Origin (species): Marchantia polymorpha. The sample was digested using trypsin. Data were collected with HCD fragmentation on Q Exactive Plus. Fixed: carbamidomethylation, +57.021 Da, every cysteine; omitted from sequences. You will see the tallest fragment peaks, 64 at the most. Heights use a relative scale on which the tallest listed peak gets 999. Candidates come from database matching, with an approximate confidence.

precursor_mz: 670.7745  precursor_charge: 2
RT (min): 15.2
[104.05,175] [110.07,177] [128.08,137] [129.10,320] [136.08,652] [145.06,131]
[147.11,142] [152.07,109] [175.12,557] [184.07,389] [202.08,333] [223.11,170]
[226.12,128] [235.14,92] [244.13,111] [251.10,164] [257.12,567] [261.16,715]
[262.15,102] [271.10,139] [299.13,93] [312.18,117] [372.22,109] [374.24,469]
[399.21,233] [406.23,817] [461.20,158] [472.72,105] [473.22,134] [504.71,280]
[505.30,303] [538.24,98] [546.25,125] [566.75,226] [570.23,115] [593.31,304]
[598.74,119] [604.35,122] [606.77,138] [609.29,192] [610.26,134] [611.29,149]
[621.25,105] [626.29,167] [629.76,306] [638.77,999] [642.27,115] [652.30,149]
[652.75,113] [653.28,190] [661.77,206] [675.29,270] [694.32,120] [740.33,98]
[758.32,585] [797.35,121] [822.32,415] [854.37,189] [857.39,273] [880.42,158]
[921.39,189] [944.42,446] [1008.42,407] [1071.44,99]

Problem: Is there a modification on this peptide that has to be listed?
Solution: Yes. Present: oxidation on M7 and oxidation on M9.

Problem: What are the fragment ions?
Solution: 175.12 = y1 +R | 312.18 = y2 +H | 399.21 = y3 +S | 546.25 = y4 +M[+15.9949] | 675.29 = y5 +E | 822.32 = y6 +M[+15.9949] | 921.39 = y7 +V | 461.20 = y7²⁺ | 1008.42 = y8 +S | 504.71 = y8²⁺ | 570.23 = y9²⁺ +M | 598.74 = y10²⁺ +G | 642.27 = y11²⁺ +S | 145.06 = b2 +GS | 202.08 = b3 +G | 611.29 = y5-CH4SO | 758.32 = y6-CH4SO | 857.39 = y7-CH4SO | 944.42 = y8-CH4SO | 472.72 = y8-CH4SO²⁺ | 538.24 = y9-CH4SO²⁺ | 566.75 = y10-CH4SO²⁺ | 610.26 = y11-CH4SO²⁺ | 184.07 = b3-H2O | 638.77 = precursor-CH4SO²⁺ | 661.77 = precursor-H2O²⁺ | 104.05 = immonium M | 110.07 = immonium H

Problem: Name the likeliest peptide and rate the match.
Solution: GSGMSVM[+15.9949]EM[+15.9949]SHR (0.99)

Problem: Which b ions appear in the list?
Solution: b2 and b3.